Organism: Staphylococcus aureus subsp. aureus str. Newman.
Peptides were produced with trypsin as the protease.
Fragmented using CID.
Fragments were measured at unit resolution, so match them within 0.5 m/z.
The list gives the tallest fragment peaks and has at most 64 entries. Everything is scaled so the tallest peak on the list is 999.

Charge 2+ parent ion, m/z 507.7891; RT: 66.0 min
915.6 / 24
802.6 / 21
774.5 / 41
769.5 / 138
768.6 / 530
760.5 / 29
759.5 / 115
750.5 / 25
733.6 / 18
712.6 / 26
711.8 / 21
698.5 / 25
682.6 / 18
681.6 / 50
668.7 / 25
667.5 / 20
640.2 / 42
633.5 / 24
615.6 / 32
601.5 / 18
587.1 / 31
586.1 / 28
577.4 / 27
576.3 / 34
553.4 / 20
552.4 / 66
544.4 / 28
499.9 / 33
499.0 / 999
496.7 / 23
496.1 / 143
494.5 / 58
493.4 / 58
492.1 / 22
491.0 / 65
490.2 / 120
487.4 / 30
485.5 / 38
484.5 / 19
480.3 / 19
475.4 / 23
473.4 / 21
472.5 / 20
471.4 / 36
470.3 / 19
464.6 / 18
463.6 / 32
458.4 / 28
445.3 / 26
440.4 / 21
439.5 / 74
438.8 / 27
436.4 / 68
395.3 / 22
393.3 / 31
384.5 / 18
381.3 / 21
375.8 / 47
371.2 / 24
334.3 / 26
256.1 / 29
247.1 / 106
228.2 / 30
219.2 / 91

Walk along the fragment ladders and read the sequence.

Precursor (2+) at m/z 507.7891: neutral mass 1013.564 Da.

y ladder as read from the C-terminus, with water plus a proton (19.018) as the base:
y ion 439.5: +420.5 = a gap (residues unknown)
y ion 552.4: +112.9 = L/I
y ion 681.6: +129.2 = E
y ion 768.6: +87.0 = S
y ion 915.6: +147.0 = F
End of the y ladder to MH+: 99.0 = V

Beginning at a proton (1.007), read the b ions from the N-terminus:
b2 247.1: +246.1 = a gap consistent with D + M, or F + V, or M(+15.99) + V
b3 334.3: +87.2 = S
b5 576.3: +242.0 = a gap consistent with E + L/I, or K/Q + N
b6 633.5: +57.2 = G
End of the b ladder to MH+ - H2O: 363.1 = a gap (residues unknown)

Putting the steps together: VFSELG{363.1}. This is not a full sequence. Each L may be isoleucine.

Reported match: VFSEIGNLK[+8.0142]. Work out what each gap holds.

363.1 Da is NLK[+8.0142], whose residues add up to 363.236.
The whole peptide comes to 1013.564 Da, against 1013.564 measured.

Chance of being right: 99%
Labelled peaks: 219.2 = a2, 247.1 = b2, 334.3 = b3, 439.5 = y4, 440.4 = y4 isotope, 445.3 = b4-18, 499.0 = precursor-18^2+, 552.4 = y5, 553.4 = y5 isotope, 576.3 = b5, 633.5 = b6, 681.6 = y6, 682.6 = y6 isotope, 750.5 = y7-18, 768.6 = y7, 769.5 = y7 isotope, 915.6 = y8